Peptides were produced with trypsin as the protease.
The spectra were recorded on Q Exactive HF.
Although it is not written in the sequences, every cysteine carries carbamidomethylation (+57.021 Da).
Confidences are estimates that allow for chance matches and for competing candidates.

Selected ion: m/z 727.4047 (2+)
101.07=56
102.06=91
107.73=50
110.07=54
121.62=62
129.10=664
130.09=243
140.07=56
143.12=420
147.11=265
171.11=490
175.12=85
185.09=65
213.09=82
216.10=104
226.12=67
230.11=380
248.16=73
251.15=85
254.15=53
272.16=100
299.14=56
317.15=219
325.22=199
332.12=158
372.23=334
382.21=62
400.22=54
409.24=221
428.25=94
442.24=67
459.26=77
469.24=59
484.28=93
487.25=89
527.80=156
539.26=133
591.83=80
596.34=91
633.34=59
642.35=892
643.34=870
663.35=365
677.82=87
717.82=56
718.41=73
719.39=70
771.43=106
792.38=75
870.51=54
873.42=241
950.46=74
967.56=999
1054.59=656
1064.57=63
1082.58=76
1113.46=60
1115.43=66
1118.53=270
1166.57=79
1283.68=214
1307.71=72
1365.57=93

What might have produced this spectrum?
1. AVTQSPVKPSSPQK 99%

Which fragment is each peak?
m/z 147.11: y1
m/z 372.23: y3
m/z 459.26: y4
m/z 643.34: y6
m/z 771.43: y7
m/z 870.51: y8
m/z 967.56: y9
m/z 484.28: y9++
m/z 1054.59: y10
m/z 527.80: y10++
m/z 591.83: y11++
m/z 1283.68: y12
m/z 642.35: y12++
m/z 171.11: b2
m/z 272.16: b3
m/z 400.22: b4
m/z 487.25: b5
m/z 1082.58: b11
m/z 1307.71: b13
m/z 129.10: y1-H2O
m/z 130.09: y1-NH3
m/z 442.24: y4-NH3
m/z 633.34: y12-H2O++
m/z 254.15: b3-H2O
m/z 382.21: b4-H2O
m/z 469.24: b5-H2O
m/z 1064.57: b11-H2O
m/z 143.12: a2
m/z 718.41: parent-H2O++
m/z 185.09: int. SP
m/z 216.10: int. QS
m/z 226.12: int. PQ
m/z 230.11: int. TQ
m/z 299.14: int. TQS-H2O
m/z 317.15: int. TQS
m/z 325.22: int. PVK
m/z 596.34: int. PVKPSS
m/z 101.07: imm Q

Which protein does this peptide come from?
Uncharacterized protein (A0A7M7LJU2), residues 367 to 380.

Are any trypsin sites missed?
Count: 0.

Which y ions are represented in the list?
y1, y3, y4, y6, y7, y8, y9, y10, y11 and y12.

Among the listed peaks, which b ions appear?
b2, b3, b4, b5, b11 and b13.